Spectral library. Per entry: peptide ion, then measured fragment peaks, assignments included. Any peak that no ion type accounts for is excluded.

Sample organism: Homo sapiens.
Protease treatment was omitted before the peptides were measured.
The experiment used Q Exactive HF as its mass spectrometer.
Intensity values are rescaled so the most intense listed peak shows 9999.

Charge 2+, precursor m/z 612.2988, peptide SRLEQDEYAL
86.10 3508 [imm L/I],
88.04 133 [imm D],
101.07 426 [imm Q],
102.06 798 [imm E],
132.10 3078 [y(1)],
136.08 7958 [imm Y],
203.14 2273 [y(2)],
207.11 481 [int YA-CO],
215.14 150 [int LE-CO],
217.08 234 [int DE-CO],
227.11 258 [b(2)-NH3],
235.11 610 [int YA],
243.13 127 [int LE],
244.09 150 [int QD],
245.08 492 [int DE],
486.27 804 [b(4)],
614.33 691 [b(5)],
729.35 2668 [b(6)],
830.40 809 [a(7)],
858.40 9999 [b(7)],
993.47 1642 [a(8)],
1021.46 4687 [b(8)],
1064.50 1429 [a(9)],
1092.49 2245 [b(9)]
Confidence: firm, 99%

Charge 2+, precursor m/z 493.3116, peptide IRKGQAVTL
72.08 2391 [imm V],
74.06 1039 [imm T],
84.05 662 [imm Q-NH3],
84.08 864 [imm K-NH3],
86.10 3149 [imm L/I],
132.10 1233 [y(1)],
215.14 1121 [y(2)-H2O],
233.15 5029 [y(2)],
253.17 398 [b(2)-NH3],
270.19 385 [b(2)],
319.19 406 [b(6)-NH3^2],
327.71 450 [b(6)^2],
368.73 774 [b(7)-NH3^2],
436.77 531 [y(8)^2],
583.37 632 [b(5)],
626.41 1349 [a(6)],
654.41 1442 [b(6)],
725.48 9374 [a(7)],
753.48 6498 [b(7)],
826.53 2917 [a(8)],
836.51 1903 [b(8)-H2O],
854.52 2134 [b(8)],
985.62 9999 [prec]
Confidence: firm, 99%

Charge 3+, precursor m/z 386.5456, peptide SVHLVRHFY
86.10 2124 [imm L/I],
110.07 9740 [imm H],
120.08 8075 [imm F],
136.08 6332 [imm Y],
159.11 9999 [a(2)],
187.11 583 [b(2)],
223.16 2135 [int HL-CO],
237.13 375 [int VH],
251.15 1781 [int HL],
256.18 402 [int VR],
324.17 523 [b(3)],
329.15 843 [y(2)],
350.22 331 [int VHL],
486.26 400 [y(7)^2],
506.32 950 [int HLVR],
622.31 367 [y(4)],
721.38 3166 [y(5)],
829.48 456 [b(7)],
834.46 3318 [y(6)]
Confidence: firm, 99%